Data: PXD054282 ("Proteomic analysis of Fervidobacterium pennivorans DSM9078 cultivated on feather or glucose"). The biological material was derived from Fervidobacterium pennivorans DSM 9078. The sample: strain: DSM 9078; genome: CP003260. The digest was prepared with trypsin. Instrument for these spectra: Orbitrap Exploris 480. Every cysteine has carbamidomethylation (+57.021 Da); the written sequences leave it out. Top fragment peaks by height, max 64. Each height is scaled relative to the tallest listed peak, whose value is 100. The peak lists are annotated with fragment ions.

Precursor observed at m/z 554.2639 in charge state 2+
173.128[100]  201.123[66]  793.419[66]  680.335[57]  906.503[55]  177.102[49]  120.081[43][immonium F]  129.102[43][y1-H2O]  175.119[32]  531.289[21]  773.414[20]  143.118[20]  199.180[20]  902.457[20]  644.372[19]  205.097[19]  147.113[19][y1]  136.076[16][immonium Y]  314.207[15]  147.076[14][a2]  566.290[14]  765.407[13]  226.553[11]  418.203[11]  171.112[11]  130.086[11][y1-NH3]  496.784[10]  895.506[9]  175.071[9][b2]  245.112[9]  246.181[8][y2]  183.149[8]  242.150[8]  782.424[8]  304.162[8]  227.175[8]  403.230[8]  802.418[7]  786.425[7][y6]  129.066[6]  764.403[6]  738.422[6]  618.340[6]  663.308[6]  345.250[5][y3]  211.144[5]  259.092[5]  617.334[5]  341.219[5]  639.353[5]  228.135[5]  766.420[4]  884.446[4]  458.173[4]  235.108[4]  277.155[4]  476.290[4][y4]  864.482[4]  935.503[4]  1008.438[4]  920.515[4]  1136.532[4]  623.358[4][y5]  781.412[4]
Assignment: SSM(+15.99)YFMVVK, 0.55; or SSMYFM(+15.99)VVK, 0.35
Localization is not certain.
From protein: Amino acid/amide ABC transporter substrate-binding protein, HAAT family (Ferpe_0633, H9UB69)
Measured neutral mass: 1106.513 Da
Probable co-eluting peptide: GFEELLNER/2 at m/z 553.78, with y1 175.119, b2 205.097, y2 304.162, y3 418.203, y4 531.289, y5 644.372, y6 773.414, y7 902.457